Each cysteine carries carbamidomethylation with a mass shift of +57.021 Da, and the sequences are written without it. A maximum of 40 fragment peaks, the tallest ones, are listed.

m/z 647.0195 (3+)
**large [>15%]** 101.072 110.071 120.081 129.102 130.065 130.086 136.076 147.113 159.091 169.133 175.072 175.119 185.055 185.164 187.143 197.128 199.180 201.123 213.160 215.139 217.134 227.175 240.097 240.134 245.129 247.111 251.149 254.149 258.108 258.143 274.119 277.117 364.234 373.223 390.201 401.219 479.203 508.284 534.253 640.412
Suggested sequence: LFNEHLVSASSNPALALR
Conf.: 0.60
Other contenders: other, 0.40
Measured neutral mass: 1938.037 Da
Peak labels:
110.071 H immonium
120.081 F immonium
175.119 y1
640.412 y6

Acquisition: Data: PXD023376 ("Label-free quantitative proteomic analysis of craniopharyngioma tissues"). In terms of species, the sample is from Homo sapiens. Sample details: material: tumor tissue; clinical group: adamantinomatous craniopharyngioma. Protein digestion was performed with trypsin. These are HCD spectra acquired on Q Exactive Plus.